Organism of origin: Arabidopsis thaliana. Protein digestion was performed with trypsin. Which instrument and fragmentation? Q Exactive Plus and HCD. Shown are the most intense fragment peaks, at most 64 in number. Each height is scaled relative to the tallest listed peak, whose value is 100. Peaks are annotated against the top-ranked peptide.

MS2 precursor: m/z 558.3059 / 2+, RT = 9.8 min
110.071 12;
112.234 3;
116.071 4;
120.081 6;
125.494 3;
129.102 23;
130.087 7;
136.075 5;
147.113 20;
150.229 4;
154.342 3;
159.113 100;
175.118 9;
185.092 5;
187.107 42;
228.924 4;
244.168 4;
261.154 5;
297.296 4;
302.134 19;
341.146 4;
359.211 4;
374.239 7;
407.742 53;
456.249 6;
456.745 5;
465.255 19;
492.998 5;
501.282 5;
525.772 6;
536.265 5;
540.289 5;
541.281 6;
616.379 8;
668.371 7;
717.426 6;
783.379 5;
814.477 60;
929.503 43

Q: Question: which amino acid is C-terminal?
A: That is lysine (K).

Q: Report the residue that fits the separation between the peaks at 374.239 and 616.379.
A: The step is 242.140; lysine (K) with a diglycine remnant of ubiquitin has residue mass 242.138 and matches it.

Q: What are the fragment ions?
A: a2+ = 159.113, y6+ = 814.477, y6++ = 407.742, y7+ = 929.503, b2+ = 187.107, y1-H2O+ = 129.102, y1+ = 147.113, b3+ = 302.134, y7++ = 465.255, y4+ = 616.379, int(PTK(+114.04)QV) = 668.371, y1-NH3+ = 130.087, y3+ = 374.239, y5+ = 717.426, y7-H2O++ = 456.249, y7-NH3++ = 456.745

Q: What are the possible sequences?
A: SVDPTK(+114.04)QVK
Match probability: 0.99